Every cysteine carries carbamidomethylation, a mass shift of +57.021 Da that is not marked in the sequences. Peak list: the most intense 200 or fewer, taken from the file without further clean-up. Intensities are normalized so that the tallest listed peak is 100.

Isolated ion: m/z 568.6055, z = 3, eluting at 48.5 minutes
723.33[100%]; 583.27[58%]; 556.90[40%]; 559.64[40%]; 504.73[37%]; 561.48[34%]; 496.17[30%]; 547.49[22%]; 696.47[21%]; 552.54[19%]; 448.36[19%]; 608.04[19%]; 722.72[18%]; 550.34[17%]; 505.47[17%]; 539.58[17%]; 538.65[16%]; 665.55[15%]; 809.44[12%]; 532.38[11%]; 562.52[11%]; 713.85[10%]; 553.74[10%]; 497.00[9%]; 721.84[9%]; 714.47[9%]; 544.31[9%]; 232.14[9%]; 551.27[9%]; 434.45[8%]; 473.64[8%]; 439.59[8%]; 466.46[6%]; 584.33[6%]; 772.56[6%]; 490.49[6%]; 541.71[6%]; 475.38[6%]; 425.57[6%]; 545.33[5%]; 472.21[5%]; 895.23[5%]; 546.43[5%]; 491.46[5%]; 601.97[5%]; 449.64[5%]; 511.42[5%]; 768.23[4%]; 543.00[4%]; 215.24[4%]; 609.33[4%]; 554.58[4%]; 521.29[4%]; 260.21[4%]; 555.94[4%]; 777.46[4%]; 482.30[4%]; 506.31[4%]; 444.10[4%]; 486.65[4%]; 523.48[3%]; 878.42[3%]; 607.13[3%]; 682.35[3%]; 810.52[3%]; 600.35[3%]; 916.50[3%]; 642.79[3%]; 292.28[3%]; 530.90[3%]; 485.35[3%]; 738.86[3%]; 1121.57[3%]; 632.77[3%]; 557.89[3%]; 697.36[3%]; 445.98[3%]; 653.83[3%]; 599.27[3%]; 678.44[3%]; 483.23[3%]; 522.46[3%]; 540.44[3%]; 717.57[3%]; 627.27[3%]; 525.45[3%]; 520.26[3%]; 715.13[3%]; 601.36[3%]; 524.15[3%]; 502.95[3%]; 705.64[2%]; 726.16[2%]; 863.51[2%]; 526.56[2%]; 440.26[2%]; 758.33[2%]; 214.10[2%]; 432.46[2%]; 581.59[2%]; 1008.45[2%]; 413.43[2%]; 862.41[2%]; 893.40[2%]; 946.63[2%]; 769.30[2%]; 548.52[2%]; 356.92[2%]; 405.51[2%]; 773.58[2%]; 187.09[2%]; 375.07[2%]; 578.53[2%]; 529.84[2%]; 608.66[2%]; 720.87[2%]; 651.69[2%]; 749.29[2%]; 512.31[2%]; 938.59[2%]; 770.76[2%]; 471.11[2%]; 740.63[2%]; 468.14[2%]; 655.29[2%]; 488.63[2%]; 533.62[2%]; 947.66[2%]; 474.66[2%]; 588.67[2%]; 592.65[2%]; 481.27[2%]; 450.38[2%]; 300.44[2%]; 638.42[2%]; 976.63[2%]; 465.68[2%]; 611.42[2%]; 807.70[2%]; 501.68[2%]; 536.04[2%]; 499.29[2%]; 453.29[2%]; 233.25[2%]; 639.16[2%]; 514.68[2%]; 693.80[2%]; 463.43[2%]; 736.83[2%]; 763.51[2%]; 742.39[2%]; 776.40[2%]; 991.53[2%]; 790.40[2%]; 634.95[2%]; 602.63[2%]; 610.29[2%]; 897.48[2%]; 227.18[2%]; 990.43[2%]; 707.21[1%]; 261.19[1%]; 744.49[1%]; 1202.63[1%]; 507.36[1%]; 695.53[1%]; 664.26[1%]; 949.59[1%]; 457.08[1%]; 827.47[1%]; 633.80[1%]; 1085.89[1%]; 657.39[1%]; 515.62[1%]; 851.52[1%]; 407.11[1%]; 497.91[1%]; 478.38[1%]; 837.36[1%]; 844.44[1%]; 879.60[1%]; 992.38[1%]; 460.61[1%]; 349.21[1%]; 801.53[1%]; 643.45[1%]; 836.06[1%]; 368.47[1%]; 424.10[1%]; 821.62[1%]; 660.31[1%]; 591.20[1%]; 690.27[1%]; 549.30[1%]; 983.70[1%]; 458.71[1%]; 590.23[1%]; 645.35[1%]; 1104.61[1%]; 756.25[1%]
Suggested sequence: CVDDHMHLIPTMTK[+6.0201] - 0.99
PTMs: a heavy SILAC label on K14 | Formula: C65[13C]6H116N20O22S3 | Calculated mass: 1702.7936 Da | Bond coverage: 8 of 13 | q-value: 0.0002 | Protein match: Protein FAM136A (Fam136a, Q9CR98) | Taxon: Mus musculus | Observed mass: 1702.795 Da | Stretches of unproven order: C1-V2, P10-K14
Peak labels:
m/z 583.27: y5
m/z 696.47: y6
m/z 809.44: y7
m/z 946.63: y8
m/z 539.58: y9++
m/z 608.04: y10++
m/z 665.55: y11++
m/z 723.33: y12++
m/z 260.21: b2
m/z 375.07: b3
m/z 627.27: b5
m/z 758.33: b6
m/z 895.23: b7
m/z 448.36: b7++
m/z 1008.45: b8
m/z 504.73: b8++
m/z 1121.57: b9
m/z 561.48: b9++
m/z 713.85: y12-H2O++
m/z 552.54: b9-H2O++
m/z 232.14: a2
m/z 584.33: y5 isotope
m/z 697.36: y6 isotope
m/z 810.52: y7 isotope

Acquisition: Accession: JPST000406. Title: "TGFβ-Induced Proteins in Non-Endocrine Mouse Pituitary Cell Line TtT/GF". Source organism: Mus musculus. Conditions of this sample: strain: TtT/GF; material: cultured cells; silac mix: vehicle (light) and TGFβ (heavy); fraction: fraction 13. Protease for the digest: trypsin. Run on LTQ Orbitrap. Fragment tolerance: 0.5 m/z.